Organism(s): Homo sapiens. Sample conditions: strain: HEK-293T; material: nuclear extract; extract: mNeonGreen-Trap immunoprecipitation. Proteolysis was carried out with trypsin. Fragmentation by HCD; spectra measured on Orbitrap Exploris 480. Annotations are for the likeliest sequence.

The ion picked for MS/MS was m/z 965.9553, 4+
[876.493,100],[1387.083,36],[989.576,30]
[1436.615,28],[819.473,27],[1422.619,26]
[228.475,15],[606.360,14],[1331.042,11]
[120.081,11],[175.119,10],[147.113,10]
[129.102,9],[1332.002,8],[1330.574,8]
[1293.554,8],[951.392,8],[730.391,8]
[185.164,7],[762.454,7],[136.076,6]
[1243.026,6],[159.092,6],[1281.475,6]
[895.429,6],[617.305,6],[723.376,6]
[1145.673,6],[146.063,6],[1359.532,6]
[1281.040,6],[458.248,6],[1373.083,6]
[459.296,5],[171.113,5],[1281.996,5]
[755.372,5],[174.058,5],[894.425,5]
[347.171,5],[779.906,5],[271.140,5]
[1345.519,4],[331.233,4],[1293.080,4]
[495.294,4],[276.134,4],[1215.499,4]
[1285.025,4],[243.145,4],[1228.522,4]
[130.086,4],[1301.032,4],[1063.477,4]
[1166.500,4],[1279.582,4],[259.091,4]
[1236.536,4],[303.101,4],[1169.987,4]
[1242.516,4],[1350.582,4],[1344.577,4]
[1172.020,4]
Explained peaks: 147.113 (y1 +K), 331.233 (y3 +AI), 459.296 (y4 +Q), 606.360 (y5 +F), 762.454 (y7 +GV), 819.473 (y8 +G), 876.493 (y9 +G), 989.576 (y10 +I), 495.294 (y10 2+), 1145.673 (y12 +GV), 174.058 (b1 +(ac)-M), 303.101 (b2 +E), 951.392 (b7), 1387.083 (b24 2+), 1436.615 (b25 2+ +V), 129.102 (y1-H2O), 130.086 (y1-NH3), 146.063 (a1), 171.113 (int. IG), 259.091 (int. EE), 271.140 (int. GGGV), 276.134 (int. FQ), 347.171 (int. FQA), 120.081 (immonium F), 136.076 (immonium Y), 159.092 (immonium W)
Top candidate: (ac)-MEEYAREPCPWRIVDDCGGAFTM(ox)GVIGGGVFQAIK 0.90
PTMs: acetylation on the N-terminus and oxidation on M23
Formula: C170H258N44O51S4
Mass error: +2.3 ppm
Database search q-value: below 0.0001
Protein's organism: Homo sapiens